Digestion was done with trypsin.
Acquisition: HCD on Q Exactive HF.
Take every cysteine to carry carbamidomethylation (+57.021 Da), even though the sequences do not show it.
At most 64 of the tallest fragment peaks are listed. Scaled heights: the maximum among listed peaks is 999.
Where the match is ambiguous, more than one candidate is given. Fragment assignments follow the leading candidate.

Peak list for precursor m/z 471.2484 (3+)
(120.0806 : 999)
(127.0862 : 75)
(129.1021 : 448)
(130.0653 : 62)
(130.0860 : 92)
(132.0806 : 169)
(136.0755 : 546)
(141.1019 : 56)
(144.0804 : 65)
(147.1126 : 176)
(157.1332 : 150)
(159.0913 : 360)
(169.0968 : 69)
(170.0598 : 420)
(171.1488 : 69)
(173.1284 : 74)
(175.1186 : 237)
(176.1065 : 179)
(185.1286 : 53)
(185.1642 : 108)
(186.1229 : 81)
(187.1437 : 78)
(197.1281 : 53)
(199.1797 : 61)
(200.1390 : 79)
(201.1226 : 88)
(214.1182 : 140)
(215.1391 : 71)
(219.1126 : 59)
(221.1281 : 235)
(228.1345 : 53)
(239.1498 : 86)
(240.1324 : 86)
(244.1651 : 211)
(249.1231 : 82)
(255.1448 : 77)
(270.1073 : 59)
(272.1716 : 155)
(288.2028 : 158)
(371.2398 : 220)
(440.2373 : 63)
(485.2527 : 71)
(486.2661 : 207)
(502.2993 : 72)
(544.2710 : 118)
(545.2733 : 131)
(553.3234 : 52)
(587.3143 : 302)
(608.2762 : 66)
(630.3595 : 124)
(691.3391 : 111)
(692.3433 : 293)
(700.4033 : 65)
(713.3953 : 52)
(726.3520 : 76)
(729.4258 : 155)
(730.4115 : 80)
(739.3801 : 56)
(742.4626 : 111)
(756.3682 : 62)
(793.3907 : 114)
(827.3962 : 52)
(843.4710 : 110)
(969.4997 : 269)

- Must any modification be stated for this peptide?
  None.

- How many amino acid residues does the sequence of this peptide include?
  It contains 12 residues.

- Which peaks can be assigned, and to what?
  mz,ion
159.0913,immonium W
175.1186,y1
186.1229,y3^2+
255.1448,y2-NH3
270.1073,int(PGD)
272.1716,y2
371.2398,y3
485.2527,y9^2+
486.2661,y4
587.3143,y5
700.4033,y6
969.4997,y9

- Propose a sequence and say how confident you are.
  WQKPGDITDVPR, probability 99%

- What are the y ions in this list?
  y1, y2, y3, y4, y5, y6 and y9.